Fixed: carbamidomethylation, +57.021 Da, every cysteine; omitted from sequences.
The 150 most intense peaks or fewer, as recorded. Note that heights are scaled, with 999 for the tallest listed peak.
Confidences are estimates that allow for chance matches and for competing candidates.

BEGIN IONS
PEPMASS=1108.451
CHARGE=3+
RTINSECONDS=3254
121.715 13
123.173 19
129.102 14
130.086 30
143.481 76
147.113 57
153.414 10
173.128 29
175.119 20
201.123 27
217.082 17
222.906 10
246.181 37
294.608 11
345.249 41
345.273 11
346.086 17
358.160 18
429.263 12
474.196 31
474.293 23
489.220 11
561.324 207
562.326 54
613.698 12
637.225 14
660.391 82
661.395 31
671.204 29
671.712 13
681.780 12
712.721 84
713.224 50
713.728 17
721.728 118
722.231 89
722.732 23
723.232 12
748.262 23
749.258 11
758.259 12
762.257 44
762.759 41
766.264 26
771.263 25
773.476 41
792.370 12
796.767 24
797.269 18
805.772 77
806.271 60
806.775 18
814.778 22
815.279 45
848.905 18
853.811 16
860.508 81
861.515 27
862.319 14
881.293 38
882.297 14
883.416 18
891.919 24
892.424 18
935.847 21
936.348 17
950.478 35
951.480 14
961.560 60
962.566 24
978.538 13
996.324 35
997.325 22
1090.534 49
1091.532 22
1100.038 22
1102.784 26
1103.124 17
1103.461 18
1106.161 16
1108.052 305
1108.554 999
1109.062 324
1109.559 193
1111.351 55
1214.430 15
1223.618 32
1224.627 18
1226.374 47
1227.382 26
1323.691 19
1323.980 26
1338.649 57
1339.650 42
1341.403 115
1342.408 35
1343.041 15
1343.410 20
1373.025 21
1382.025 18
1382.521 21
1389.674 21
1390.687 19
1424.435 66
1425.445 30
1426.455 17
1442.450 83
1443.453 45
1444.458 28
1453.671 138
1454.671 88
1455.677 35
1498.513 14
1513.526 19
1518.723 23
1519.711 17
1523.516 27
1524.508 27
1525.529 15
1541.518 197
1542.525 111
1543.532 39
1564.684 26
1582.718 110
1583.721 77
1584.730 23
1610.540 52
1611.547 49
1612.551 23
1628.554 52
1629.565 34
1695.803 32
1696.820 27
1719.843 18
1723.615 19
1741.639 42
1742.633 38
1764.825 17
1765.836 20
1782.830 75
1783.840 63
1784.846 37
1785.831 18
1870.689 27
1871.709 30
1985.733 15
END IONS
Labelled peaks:
561.32,y5
1541.52,b13
1453.67,y13
721.73,b12^2
1341.40,b11
1542.53,b13+i
1582.72,y14
722.23,b12^2+i
1454.67,y13+i
712.72,b12-H2O^2
1442.45,b12
660.39,y6
860.51,y8
1583.72,y14+i
805.77,b14-H2O^2
1782.83,y16
1424.44,b12-H2O
1783.84,y16+i
806.27,b14-H2O^2+i
961.56,y9
147.11,y1
1338.65,y12
1111.35,b9
562.33,y5+i
1628.55,b14
1610.54,b14-H2O
713.22,b12-H2O^2+i
1611.55,b14-H2O+i
1226.37,b10
1443.45,b12+i
762.26,b13-H2O^2
1741.64,b15
1339.65,y12+i
762.76,b13-H2O^2+i
345.25,y3
773.48,y7
1543.53,b13+2i
881.29,b7
1742.63,b15+i
246.18,y2
1784.85,y16+2i
1455.68,y13+2i
996.32,b8
1342.41,b11+i
1629.57,b14+i
1223.62,y11
1695.80,y15
661.40,y6+i
474.20,b4
1425.45,b12-H2O+i
130.09,y1-NH3
173.13,y3^2
671.20,b11^2
1444.46,b12+2i
1524.51,b13-H2O+i
1870.69,b16
1523.52,b13-H2O
861.52,y8+i
201.12,int(TV)
1696.82,y15+i
766.26,b6
1323.98,b23-NH3^2
1227.38,b10+i
1102.78,precursor-NH3^3
771.26,b13^2
891.92,y16^2
962.57,y9+i
722.73,b12^2+2i
474.29,y4
1518.72,y14-CH4SO
1584.73,y14+2i
1612.55,b14-H2O+2i
748.26,b6-H2O
997.33,b8+i
814.78,b14^2
1382.52,b24^2+i
1373.03,b24-H2O^2
1389.67,y13-CH4SO
935.85,b16^2
1343.41,b11+2i
1765.84,y16-H2O+i
1390.69,y13-CH4SO+i
1513.53,a13
1723.62,b15-H2O
806.78,b14-H2O^2+2i
358.16,int(LED)
892.42,y16^2+i
1382.03,b24^2
1103.46,precursor-NH3^3+2i
1224.63,y11+i
346.09,int(DDD)
713.73,b12-H2O^2+2i
217.08,int(DT)
1426.46,b12-H2O+2i
936.35,b16^2+i
1764.83,y16-H2O
1103.12,precursor-NH3^3+i
637.23,b5
882.30,b7+i
862.32,b15-H2O^2
129.10,y1-H2O
671.71,b11^2+i
613.70,b10^2
723.23,b12^2+3i
Ranked matches: {"RSDDM(diox)EDDDDDTVSLEDDDM(ox)TSLVSEVVK": "90%"}
Molecular formula: C129H207N33O65S2
Calculated mass: 3322.3348 Da
Intensity explained: 63%
Protein: Condensin complex subunit 1 (dpy-28, Q9U2M1)
Location: 610-638
Residues whose order the peaks leave open: R1-D4, D19-M20

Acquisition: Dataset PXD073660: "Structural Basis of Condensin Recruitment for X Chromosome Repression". The sample material stems from Caenorhabditis elegans. The sample: treatment: BS3 cross-linking; dose: 0.5 mM BS3; extract: in-gel trypsin digest of cross-linked bands. Enzymatic digestion was performed using trypsin. Spectra from Orbitrap Ascend.